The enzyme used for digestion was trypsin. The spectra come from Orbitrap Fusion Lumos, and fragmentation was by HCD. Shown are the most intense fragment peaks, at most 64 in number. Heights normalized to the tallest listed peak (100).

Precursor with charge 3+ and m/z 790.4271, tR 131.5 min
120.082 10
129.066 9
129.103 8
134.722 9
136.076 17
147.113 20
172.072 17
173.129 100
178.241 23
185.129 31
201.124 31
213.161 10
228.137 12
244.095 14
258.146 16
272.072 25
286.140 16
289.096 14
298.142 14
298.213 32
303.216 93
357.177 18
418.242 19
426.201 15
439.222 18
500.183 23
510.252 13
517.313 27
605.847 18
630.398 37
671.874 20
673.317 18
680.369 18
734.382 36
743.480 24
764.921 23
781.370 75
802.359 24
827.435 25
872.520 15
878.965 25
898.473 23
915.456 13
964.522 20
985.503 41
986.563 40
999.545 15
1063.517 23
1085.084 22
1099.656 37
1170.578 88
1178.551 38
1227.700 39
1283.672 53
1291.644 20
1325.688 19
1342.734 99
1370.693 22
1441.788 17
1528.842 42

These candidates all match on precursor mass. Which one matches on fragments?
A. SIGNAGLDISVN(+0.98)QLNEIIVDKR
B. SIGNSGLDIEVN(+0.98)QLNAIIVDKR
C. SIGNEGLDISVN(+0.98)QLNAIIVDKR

SIGNAGLDISVN(+0.98)QLNEIIVDKR, choice A. Matching the b and y ions to the spectrum gives 19 for A, 9 for B and 9 for C.

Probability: 0.95
Explained peaks: internal AG = 129.07, internal GN = 172.07, a2 = 173.13, b2 = 201.12, internal IV = 213.16, internal LN = 228.14, internal N(+0.98)Q = 244.10, b3 = 258.15, internal GLD = 286.14, y2 = 303.22, internal N(+0.98)QL = 357.18, y3 = 418.24, b5-NH3 = 426.20, y4 = 517.31, y10-NH3^2 = 605.85, y5 = 630.40, y11^2 = 671.87, y6 = 743.48, y13^2 = 764.92, y7 = 872.52, y15^2 = 878.97, y8 = 986.56, y18^2 = 999.55, y20^2 = 1085.08, y9 = 1099.66, y10 = 1227.70, y11-NH3 = 1325.69, y11 = 1342.73, y12 = 1441.79, y13 = 1528.84